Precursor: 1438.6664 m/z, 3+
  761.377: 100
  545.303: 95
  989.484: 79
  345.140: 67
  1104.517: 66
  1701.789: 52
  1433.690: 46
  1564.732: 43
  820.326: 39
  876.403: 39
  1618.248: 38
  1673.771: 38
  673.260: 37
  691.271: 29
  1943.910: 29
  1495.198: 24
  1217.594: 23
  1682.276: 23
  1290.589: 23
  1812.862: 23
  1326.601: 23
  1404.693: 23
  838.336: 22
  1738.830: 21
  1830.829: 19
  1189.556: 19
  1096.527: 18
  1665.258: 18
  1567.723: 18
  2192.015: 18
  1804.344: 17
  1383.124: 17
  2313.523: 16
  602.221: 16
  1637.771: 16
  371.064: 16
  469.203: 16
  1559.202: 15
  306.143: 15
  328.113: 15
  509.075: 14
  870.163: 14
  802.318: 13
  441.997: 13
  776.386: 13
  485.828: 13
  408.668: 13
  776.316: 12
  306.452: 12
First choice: TQDMGSAFIQTQQLNAAMADTFLEHMCLLDIDSEPTTAR
Assignment confidence: confident
Monoisotopic mass: 4312.9749 Da
Taxon: Sparus aurata
Precursor neutral mass: 4312.977 Da
Order not fixed by the main ion series: T1-D3, M4-A7, Q12-L14, N15-A16, A17-M18, A19-D20, T21-F22, C27-L28, S33-E34, P35-R39
Identified fragments:
| m/z | ion |
|---|---|
| 545.303 | y5 |
| 761.377 | y7 |
| 876.403 | y8 |
| 989.484 | y9 |
| 1104.517 | y10 |
| 1217.594 | y11 |
| 1433.690 | y13 |
| 1564.732 | y14 |
| 1701.789 | y15 |
| 1830.829 | y16 |
| 1943.910 | y17 |
| 2192.015 | y19 |
| 1096.527 | y19 2+ |
| 1189.556 | y21 2+ |
| 1290.589 | y23 2+ |
| 1383.124 | y25 2+ |
| 1567.723 | y28 2+ |
| 1618.248 | y29 2+ |
| 1682.276 | y30 2+ |
| 1738.830 | y31 2+ |
| 345.140 | b3 |
| 691.271 | b7 |
| 838.336 | b8 |
| 1495.198 | y27-NH3 2+ |
| 1559.202 | y28-NH3 2+ |
| 1673.771 | y30-NH3 2+ |
| 328.113 | b3-NH3 |
| 602.221 | b6-H2O |
| 673.260 | b7-H2O |
| 820.326 | b8-H2O |
| 306.143 | int(SAF) |

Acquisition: Source organism: Sparus aurata. Experimental condition: material: skin mucus; treatment: hypoxia. Proteolytic enzyme: trypsin. Instrument for these spectra: Q Exactive.